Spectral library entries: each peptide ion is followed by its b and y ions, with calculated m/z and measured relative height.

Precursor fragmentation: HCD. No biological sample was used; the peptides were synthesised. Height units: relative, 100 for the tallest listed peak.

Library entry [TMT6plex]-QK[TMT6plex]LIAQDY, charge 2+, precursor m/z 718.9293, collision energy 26
pic 182.08 intensité 2 "y(1)"
pic 297.11 intensité 2 "y(2)"
pic 425.17 intensité 3 "y(3)"
pic 471.33 intensité 29 "b(4)++"
pic 496.20 intensité 2 "y(4)"
pic 506.85 intensité 20 "b(5)++"
pic 570.88 intensité 34 "b(6)++"
pic 628.39 intensité 100 "b(7)++"
pic 715.49 intensité 4 "b(2)"
pic 828.57 intensité 5 "b(3)"
pic 941.65 intensité 9 "b(4)"
pic 1012.69 intensité 7 "b(5)"
pic 1079.63 intensité 4 "y(7)"
pic 1140.75 intensité 1 "b(6)"

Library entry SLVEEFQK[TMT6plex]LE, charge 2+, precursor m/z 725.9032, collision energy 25
pic 148.06 intensité 4 "y(1)"
pic 201.12 intensité 66 "b(2)"
pic 261.14 intensité 15 "y(2)"
pic 300.19 intensité 39 "b(3)"
pic 429.23 intensité 27 "b(4)"
pic 447.27 intensité 6 "y(5)++"
pic 558.28 intensité 28 "b(5)"
pic 576.31 intensité 17 "y(7)++"
pic 595.83 intensité 100 "b(8)++"
pic 618.40 intensité 57 "y(3)"
pic 625.85 intensité 35 "y(8)++"
pic 652.38 intensité 21 "b(9)++"
pic 682.39 intensité 7 "y(9)++"
pic 705.35 intensité 18 "b(6)"
pic 746.46 intensité 66 "y(4)"
pic 833.40 intensité 9 "b(7)"
pic 893.53 intensité 76 "y(5)"
pic 1022.57 intensité 50 "y(6)"
pic 1151.61 intensité 64 "y(7)"
pic 1190.66 intensité 11 "b(8)"
pic 1250.68 intensité 15 "y(8)"

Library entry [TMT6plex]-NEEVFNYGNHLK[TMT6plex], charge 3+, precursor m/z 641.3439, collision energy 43
pic 313.71 intensité 16 "y(3)++"
pic 344.21 intensité 16 "b(1)"
pic 376.28 intensité 87 "y(1)"
pic 399.25 intensité 1 "y(5)++"
pic 473.26 intensité 33 "b(2)"
pic 480.78 intensité 2 "y(6)++"
pic 489.36 intensité 73 "y(2)"
pic 602.30 intensité 100 "b(3)"
pic 626.42 intensité 15 "y(3)"
pic 701.37 intensité 64 "b(4)"
pic 740.46 intensité 4 "y(4)"
pic 797.48 intensité 6 "y(5)"
pic 848.44 intensité 26 "b(5)"
pic 960.55 intensité 2 "y(6)"
pic 962.48 intensité 20 "b(6)"
pic 1074.59 intensité 1 "y(7)"
pic 1125.54 intensité 3 "b(7)"
pic 1182.56 intensité 3 "b(8)"
pic 1296.61 intensité 3 "b(9)"

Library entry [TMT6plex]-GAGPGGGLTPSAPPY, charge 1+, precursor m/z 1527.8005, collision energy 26
pic 279.13 intensité 1 "y(2)"
pic 358.23 intensité 2 "b(2)"
pic 376.19 intensité 14 "y(3)"
pic 415.25 intensité 3 "b(3)"
pic 447.22 intensité 1 "y(4)"
pic 569.32 intensité 3 "b(5)"
pic 626.35 intensité 5 "b(6)"
pic 631.31 intensité 7 "y(6)"
pic 683.37 intensité 5 "b(7)"
pic 732.36 intensité 3 "y(7)"
pic 796.45 intensité 22 "b(8)"
pic 897.50 intensité 73 "b(9)"
pic 1081.58 intensité 18 "b(11)"
pic 1113.56 intensité 3 "y(12)"
pic 1152.62 intensité 100 "b(12)"
pic 1170.58 intensité 5 "y(13)"
pic 1249.67 intensité 3 "b(13)"

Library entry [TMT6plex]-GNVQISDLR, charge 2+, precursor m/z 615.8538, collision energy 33
pic 175.12 intensité 15 "y(1)"
pic 287.19 intensité 2 "b(1)"
pic 288.20 intensité 100 "y(2)"
pic 401.23 intensité 5 "b(2)"
pic 500.30 intensité 6 "b(3)"
pic 628.36 intensité 13 "b(4)"
pic 731.40 intensité 2 "y(6)"
pic 741.45 intensité 5 "b(5)"
pic 828.48 intensité 3 "b(6)"
pic 830.47 intensité 1 "y(7)"
pic 943.50 intensité 55 "b(7)"
pic 944.52 intensité 20 "y(8)"
pic 1056.59 intensité 2 "b(8)"

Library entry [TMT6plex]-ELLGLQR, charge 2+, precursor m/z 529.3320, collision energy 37
pic 175.12 intensité 64 "y(1)"
pic 303.18 intensité 5 "y(2)"
pic 359.21 intensité 34 "b(1)"
pic 416.26 intensité 2 "y(3)"
pic 472.30 intensité 34 "b(2)"
pic 473.28 intensité 16 "y(4)"
pic 585.38 intensité 30 "b(3)"
pic 586.37 intensité 20 "y(5)"
pic 642.40 intensité 100 "b(4)"
pic 699.45 intensité 33 "y(6)"
pic 755.49 intensité 44 "b(5)"
pic 883.55 intensité 19 "b(6)"

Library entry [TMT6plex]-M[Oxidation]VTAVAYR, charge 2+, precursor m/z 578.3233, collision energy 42
pic 175.12 intensité 100 "y(1)"
pic 338.18 intensité 7 "y(2)"
pic 377.21 intensité 7 "b(1)"
pic 409.22 intensité 11 "y(3)"
pic 508.29 intensité 7 "y(4)"
pic 577.32 intensité 9 "b(3)"
pic 579.32 intensité 66 "y(5)"
pic 648.36 intensité 26 "b(4)"
pic 680.37 intensité 23 "y(6)"
pic 747.43 intensité 11 "b(5)"
pic 779.44 intensité 30 "y(7)"
pic 818.46 intensité 7 "b(6)"

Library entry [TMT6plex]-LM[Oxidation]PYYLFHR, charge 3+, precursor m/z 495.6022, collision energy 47
pic 156.59 intensité 1 "y(2)++"
pic 175.12 intensité 32 "y(1)"
pic 312.18 intensité 10 "y(2)"
pic 343.25 intensité 100 "b(1)"
pic 459.25 intensité 12 "y(3)"
pic 490.29 intensité 57 "b(2)"
pic 572.33 intensité 10 "y(4)"
pic 735.39 intensité 7 "y(5)"
pic 750.41 intensité 1 "b(4)"

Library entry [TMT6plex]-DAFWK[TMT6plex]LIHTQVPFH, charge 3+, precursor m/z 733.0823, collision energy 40
pic 156.08 intensité 100 "y(1)"
pic 303.15 intensité 17 "y(2)"
pic 345.20 intensité 11 "b(1)"
pic 400.20 intensité 23 "y(3)"
pic 416.23 intensité 7 "b(2)"
pic 499.27 intensité 2 "y(4)"
pic 553.82 intensité 40 "b(5)++"
pic 563.30 intensité 9 "b(3)"
pic 610.37 intensité 59 "b(6)++"
pic 666.91 intensité 51 "b(7)++"
pic 735.44 intensité 22 "b(8)++"
pic 749.38 intensité 6 "b(4)"
pic 785.96 intensité 10 "b(9)++"
pic 849.99 intensité 11 "b(10)++"
pic 899.52 intensité 2 "b(11)++"
pic 1106.64 intensité 7 "b(5)"
pic 1219.72 intensité 7 "b(6)"
pic 1332.81 intensité 5 "b(7)"

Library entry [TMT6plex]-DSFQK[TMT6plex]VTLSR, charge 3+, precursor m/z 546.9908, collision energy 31
pic 175.12 intensité 77 "y(1)"
pic 262.15 intensité 8 "y(2)"
pic 345.20 intensité 40 "b(1)"
pic 375.24 intensité 6 "y(3)"
pic 432.23 intensité 11 "b(2)"
pic 466.81 intensité 8 "y(6)++"
pic 476.28 intensité 15 "y(4)"
pic 530.84 intensité 10 "y(7)++"
pic 532.81 intensité 66 "b(5)++"
pic 575.35 intensité 10 "y(5)"
pic 579.30 intensité 13 "b(3)"
pic 582.34 intensité 64 "b(6)++"
pic 604.37 intensité 18 "y(8)++"
pic 632.87 intensité 75 "b(7)++"
pic 647.89 intensité 88 "y(9)++"
pic 689.41 intensité 55 "b(8)++"
pic 707.36 intensité 6 "b(4)"
pic 732.93 intensité 100 "b(9)++"

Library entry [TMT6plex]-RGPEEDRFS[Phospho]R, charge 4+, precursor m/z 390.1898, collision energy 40
pic 175.12 intensité 100 "y(1)"
pic 193.64 intensité 32 "b(1)++"
pic 222.15 intensité 13 "b(2)++"
pic 270.68 intensité 9 "b(3)++"
pic 335.20 intensité 56 "b(4)++"
pic 357.19 intensité 22 "b(7)+++"
pic 386.27 intensité 9 "b(1)"
pic 399.72 intensité 36 "b(5)++"
pic 457.23 intensité 72 "b(6)++"

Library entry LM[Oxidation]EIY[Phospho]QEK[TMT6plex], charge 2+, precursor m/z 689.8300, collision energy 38
pic 261.13 intensité 66 "b(2)"
pic 376.28 intensité 94 "y(1)"
pic 390.17 intensité 88 "b(3)"
pic 438.71 intensité 1 "y(4)++"
pic 495.25 intensité 7 "y(5)++"
pic 503.25 intensité 4 "b(4)"
pic 505.32 intensité 72 "y(2)"
pic 633.38 intensité 63 "y(3)"
pic 746.28 intensité 1 "b(5)"
pic 876.41 intensité 100 "y(4)"
pic 989.49 intensité 30 "y(5)"
pic 1118.53 intensité 6 "y(6)"